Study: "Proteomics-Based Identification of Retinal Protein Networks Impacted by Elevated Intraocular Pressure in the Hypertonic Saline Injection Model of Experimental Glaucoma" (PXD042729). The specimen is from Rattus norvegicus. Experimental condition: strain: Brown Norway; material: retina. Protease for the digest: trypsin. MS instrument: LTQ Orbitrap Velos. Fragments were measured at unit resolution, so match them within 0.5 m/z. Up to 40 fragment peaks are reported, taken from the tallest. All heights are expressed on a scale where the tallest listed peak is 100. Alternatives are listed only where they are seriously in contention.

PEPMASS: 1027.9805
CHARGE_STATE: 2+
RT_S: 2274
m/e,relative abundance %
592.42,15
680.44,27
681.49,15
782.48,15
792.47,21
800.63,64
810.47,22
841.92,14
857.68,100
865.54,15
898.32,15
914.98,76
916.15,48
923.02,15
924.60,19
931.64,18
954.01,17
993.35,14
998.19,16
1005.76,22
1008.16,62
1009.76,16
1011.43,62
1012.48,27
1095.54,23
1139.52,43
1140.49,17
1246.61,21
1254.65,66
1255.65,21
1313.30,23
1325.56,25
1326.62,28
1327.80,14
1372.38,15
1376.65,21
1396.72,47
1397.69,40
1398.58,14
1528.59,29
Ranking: {"LLDDAMAADKSDEWFATR": "99%"}
PTMs: none
Calculated mass: 2053.9415 Da
Precursor error: +2.4 ppm
Matched intensity: 54%
Precursor neutral mass: 2053.946 Da
Order not fixed by the main ion series: D4-M6, W14-R18
Marked peaks: y5 680.44, y7 924.60, y8 1011.43, y9 1139.52, y10 1254.65, y11 1325.56, y12 1396.72, y15++ 857.68, y16++ 914.98, b12 1246.61, y6-NH3 792.47, b9-H2O 898.32, y5 iso1 681.49, y8 iso1 1012.48, y9 iso1 1140.49, y10 iso1 1255.65, y12 iso1 1397.69